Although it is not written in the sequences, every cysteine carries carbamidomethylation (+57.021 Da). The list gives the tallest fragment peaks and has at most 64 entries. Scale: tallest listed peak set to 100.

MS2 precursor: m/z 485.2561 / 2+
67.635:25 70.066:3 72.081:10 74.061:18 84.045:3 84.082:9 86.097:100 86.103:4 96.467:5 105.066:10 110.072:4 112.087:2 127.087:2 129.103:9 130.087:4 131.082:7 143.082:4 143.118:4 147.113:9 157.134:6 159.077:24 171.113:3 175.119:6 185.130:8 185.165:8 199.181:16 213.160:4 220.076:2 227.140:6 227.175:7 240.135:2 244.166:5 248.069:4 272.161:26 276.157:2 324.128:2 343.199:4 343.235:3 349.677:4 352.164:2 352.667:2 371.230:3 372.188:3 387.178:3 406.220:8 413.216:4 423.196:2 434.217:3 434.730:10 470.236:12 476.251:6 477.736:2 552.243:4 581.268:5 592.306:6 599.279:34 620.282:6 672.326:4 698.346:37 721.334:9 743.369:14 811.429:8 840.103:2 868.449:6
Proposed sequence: TGLVEGHEK, probability 0.99
Modified residues: none | Formula: C41H68N12O15 | Matched intensity: 69% | Backbone bonds with an ion: 8 of 8 | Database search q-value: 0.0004 | Source protein: Trifunctional enzyme subunit alpha, mitochondrial (WBGene00099283, A0A2A6BV34) | Residues: 302-310 | Species: Pristionchus pacificus
Peak labels: imm V = 72.081, a1 = 74.061, imm E-H2O = 84.045, imm K-NH3 = 84.082, imm L/I = 86.097, imm H = 110.072, y1-H2O = 129.103, y1-NH3 = 130.087, a2 = 131.082, internal-GL-CO = 143.118, y1 = 147.113, b2 = 159.077, internal-GL = 171.113, internal-LV-CO = 185.165, internal-LV = 213.160, a3 = 244.166, b3 = 272.161, y2 = 276.157, internal-EGH = 324.128, a4 = 343.235, y6^2+ = 349.677, b4 = 371.230, y7^2+ = 406.220, y3 = 413.216, internal-VEGH = 423.196, y8^2+ = 434.730, y4 = 470.236, prec-H2O^2+ = 476.251, y5-H2O = 581.268, y5 = 599.279, y6 = 698.346, y7 = 811.429, y8 = 868.449

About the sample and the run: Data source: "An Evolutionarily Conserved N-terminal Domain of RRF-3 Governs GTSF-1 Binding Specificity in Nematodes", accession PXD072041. Species in the dataset: Caenorhabditis briggsae and Pristionchus pacificus. The study tests whether the nematode GTSF-1 binds the RNA-dependent RNA polymerase RRF-3, rather than PIWI, across nematode species, and maps the binding domain. Immunoprecipitation with mass spectrometry of GTSF-1 from gravid adult lysates of C. briggsae and P. pacificus was compared with rabbit IgG control pull-downs or gtsf-1 deletion animals, with 4 biological replicates. The protein sample was treated with trypsin for digestion. Spectra were recorded on Q Exactive Plus using HCD fragmentation.